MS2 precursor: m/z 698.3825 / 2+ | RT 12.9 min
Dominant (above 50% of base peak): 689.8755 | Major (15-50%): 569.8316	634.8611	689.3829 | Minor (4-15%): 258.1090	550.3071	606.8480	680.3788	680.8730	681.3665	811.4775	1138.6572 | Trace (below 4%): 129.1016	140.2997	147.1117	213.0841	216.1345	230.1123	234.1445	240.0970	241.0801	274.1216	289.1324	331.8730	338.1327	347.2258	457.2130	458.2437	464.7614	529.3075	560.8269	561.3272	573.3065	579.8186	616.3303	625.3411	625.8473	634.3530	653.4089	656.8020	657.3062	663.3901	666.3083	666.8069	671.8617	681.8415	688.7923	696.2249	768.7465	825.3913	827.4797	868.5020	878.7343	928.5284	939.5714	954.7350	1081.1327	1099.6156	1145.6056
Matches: {"QEPITHNKTLSK": "very high, 99%"}
PTMs: none; Theoretical neutral mass: 1394.7518 Da; Error: -1.0 ppm; Matched intensity: 70%; Measured neutral mass: 1394.750 Da; Residues the ladder does not order: P3-I4, H6-T9
Ion assignments: 129.1016 [y1-H2O], 147.1117 [y1], 216.1345 [y2-H2O], 230.1123 [a2], 234.1445 [y2], 240.0970 [b2-H2O], 241.0801 [b2-NH3], 258.1090 [b2], 338.1327 [b3-NH3], 347.2258 [y3], 464.7614 [y8^2], 560.8269 [y10-H2O^2], 561.3272 [y10-NH3^2], 569.8316 [y10^2], 573.3065 [b10-NH3^2], 616.3303 [b11-H2O^2], 625.3411 [b11^2], 625.8473 [y11-NH3^2], 634.3530 [y11^2], 689.3829 [precursor-H2O^2], 689.8755 [precursor-NH3^2], 827.4797 [y7], 928.5284 [y8], 1138.6572 [y10], 1145.6056 [b10-NH3]

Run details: Sample conditions: run type: standard. For these spectra the fragmentation method was HCD. Source: synthetic peptides.